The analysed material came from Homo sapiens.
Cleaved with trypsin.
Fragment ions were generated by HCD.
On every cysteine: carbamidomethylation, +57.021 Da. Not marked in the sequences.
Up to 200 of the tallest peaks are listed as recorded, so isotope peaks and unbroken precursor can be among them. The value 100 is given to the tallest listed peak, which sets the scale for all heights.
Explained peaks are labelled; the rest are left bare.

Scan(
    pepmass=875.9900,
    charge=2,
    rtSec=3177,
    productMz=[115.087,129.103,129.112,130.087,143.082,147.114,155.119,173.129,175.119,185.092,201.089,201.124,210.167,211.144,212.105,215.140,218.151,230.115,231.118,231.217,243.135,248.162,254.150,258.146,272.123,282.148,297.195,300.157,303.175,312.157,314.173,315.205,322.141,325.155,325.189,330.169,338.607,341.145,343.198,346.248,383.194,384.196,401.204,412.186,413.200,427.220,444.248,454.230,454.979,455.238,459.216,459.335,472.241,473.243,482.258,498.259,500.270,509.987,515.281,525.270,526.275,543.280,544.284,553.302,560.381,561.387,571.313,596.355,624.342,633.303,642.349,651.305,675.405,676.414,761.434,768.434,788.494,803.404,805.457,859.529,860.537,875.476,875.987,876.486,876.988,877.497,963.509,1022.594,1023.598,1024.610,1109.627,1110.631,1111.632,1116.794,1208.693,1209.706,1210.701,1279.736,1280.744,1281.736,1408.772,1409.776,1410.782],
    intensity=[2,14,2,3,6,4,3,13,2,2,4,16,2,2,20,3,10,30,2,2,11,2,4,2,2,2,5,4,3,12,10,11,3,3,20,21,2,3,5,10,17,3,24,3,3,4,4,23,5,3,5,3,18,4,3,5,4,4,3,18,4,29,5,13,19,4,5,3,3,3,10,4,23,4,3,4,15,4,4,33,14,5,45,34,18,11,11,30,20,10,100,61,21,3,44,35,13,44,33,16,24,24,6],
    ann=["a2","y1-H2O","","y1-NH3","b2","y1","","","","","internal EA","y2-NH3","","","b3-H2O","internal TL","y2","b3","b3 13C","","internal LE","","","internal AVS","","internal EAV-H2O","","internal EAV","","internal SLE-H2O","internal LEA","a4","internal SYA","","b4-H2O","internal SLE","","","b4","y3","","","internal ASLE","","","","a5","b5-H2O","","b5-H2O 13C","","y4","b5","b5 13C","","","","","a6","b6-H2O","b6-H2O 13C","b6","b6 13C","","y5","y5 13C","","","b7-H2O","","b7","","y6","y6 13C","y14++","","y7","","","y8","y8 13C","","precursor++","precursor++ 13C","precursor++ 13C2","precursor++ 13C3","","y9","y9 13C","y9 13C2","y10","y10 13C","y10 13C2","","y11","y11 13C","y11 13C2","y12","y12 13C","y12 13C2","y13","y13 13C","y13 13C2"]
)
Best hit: AASLEAVSYAIDTLKAK, probability 99%
Theoretical neutral mass: 1749.9513 Da; Matched intensity: 87%; Protein: Molybdopterin synthase catalytic subunit (MOCS2, O96007); Location: 145-161